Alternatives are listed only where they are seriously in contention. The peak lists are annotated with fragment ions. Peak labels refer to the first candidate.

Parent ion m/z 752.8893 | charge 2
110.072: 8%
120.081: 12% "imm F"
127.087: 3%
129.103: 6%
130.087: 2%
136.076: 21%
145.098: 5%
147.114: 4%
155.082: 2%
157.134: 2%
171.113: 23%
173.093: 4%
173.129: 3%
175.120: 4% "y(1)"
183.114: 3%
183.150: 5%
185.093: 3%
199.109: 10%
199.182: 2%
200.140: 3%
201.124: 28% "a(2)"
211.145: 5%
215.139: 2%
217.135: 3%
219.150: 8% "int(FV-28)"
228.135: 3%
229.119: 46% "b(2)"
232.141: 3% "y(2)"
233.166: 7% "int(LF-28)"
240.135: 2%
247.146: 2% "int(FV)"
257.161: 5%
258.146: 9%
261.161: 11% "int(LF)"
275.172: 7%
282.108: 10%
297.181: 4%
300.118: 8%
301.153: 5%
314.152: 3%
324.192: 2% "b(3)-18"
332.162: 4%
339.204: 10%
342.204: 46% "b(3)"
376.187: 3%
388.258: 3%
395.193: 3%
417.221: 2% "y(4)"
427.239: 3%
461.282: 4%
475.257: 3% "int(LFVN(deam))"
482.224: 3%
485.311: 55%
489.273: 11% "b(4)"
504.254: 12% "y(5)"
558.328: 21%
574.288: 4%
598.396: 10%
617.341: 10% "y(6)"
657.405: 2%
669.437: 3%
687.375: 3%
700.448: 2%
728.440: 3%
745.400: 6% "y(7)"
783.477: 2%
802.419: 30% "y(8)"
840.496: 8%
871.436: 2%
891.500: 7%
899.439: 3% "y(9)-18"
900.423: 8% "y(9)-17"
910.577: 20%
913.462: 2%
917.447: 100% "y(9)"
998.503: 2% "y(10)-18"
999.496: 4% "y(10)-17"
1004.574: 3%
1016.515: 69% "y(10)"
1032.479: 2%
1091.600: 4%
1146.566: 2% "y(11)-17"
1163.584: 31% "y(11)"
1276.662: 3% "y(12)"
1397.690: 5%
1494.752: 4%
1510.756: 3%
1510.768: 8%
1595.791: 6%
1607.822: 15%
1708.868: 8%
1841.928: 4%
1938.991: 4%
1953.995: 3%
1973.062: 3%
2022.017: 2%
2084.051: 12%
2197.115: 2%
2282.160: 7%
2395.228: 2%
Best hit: DILFVN(deam)GQISNAGR 99%
PTMs: deamidation on N6; Elemental formula: C65H105N19O22; Calculated monoisotopic mass: 1503.7682 Da; Precursor mass error: -2.7 ppm; Matched intensity: 51%; Measured neutral mass: 1503.764 Da

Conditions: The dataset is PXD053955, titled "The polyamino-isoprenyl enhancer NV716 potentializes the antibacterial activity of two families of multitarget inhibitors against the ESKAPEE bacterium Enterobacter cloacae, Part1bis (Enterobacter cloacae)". Species sampled: Enterobacter cloacae. Sample conditions: strain: ATCC 23355; material: cell lysate; extract: streptavidin enrichment of click-labelled proteins. Enzyme used for proteolysis: trypsin. The instrument was Q Exactive Plus. The peak lists were processed by MaxQuant, which moves fragments of known charge to their 1+ m/z.